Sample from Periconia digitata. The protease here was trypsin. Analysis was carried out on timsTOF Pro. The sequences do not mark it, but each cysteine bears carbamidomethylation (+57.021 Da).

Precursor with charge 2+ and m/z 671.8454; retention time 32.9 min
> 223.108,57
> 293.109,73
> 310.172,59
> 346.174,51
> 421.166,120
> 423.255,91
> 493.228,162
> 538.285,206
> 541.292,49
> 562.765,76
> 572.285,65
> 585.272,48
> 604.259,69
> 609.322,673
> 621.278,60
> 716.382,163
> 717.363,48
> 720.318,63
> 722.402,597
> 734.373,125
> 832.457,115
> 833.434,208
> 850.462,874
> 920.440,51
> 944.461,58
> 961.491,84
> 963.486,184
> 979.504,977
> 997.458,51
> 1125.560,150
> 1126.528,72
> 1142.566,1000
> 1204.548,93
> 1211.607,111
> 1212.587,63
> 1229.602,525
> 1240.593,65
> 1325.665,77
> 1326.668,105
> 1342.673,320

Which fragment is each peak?
293.11 (int(YE)), 310.17 (y2), 346.17 (b3-H2O), 421.17 (int(YEQ)), 423.26 (y3), 493.23 (b4), 538.29 (y4), 604.26 (b5-NH3), 609.32 (y5), 621.28 (b5), 722.40 (y6), 734.37 (b6), 832.46 (y7-H2O), 833.43 (y7-NH3), 850.46 (y7), 920.44 (b8), 961.49 (y8-H2O), 979.50 (y8), 1125.56 (y9-NH3), 1142.57 (y9), 1211.61 (y10-H2O), 1212.59 (y10-NH3), 1229.60 (y10), 1342.67 (precursor)

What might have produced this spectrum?
- LSYEQLADLYK	99%

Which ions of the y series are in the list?
y2, y3, y4, y5, y6, y7, y8, y9 and y10.